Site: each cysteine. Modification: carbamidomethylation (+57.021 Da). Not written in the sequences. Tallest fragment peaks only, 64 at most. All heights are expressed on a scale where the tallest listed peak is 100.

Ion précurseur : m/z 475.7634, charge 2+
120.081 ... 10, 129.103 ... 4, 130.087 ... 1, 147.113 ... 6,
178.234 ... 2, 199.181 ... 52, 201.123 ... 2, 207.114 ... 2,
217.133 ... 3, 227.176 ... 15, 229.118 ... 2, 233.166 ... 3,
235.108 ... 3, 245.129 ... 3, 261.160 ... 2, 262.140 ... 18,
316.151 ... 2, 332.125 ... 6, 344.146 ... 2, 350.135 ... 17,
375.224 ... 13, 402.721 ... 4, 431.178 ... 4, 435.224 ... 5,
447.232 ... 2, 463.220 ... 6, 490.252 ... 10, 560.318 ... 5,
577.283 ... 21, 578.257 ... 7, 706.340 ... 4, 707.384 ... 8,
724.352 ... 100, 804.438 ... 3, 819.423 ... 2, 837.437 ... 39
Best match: ILFSDLDK (0.99)
Modifications: none | Formula: C44H71N9O14 | Calculated mass: 949.5120 Da | Error: +0.2 ppm | Intensity explained: 89% | Backbone bonds with an ion: 7 of 7 | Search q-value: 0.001 | Organism: Trichoplusia ni | Precursor neutral mass: 949.512 Da | Residues whose order the peaks leave open: none
What each peak is: y6 (724.352), a2 (199.181), y7 (837.437), y5 (577.283), y2 (262.140), int. FSD (350.135), b2 (227.176), y3 (375.224), y4 (490.252), immonium F (120.081), y1 (147.113), int. LFSD (463.220), int. FSD-H2O (332.125), int. SDLD (431.178), y6-H2O (706.340), y1-H2O (129.103), int. LF-CO (233.166), int. FS (235.108), int. FS-CO (207.114), int. LF (261.160), int. SDL (316.151), int. DL (229.118), int. DL-CO (201.123), int. DLD (344.146), y7-H2O (819.423), y1-NH3 (130.087)

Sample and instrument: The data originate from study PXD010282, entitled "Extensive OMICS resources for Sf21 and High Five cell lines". Species listed for the study: Spodoptera frugiperda and Trichoplusia ni. Experimental condition: strain: High Five; material: cells; extract: tryptic peptides, high pH reversed-phase prefractionated; method: MaxQuant Andromeda peak list, HCD FTMS. The proteins had been digested by trypsin. Fragment peaks have been charge-reduced to 1+ wherever their charge could be determined.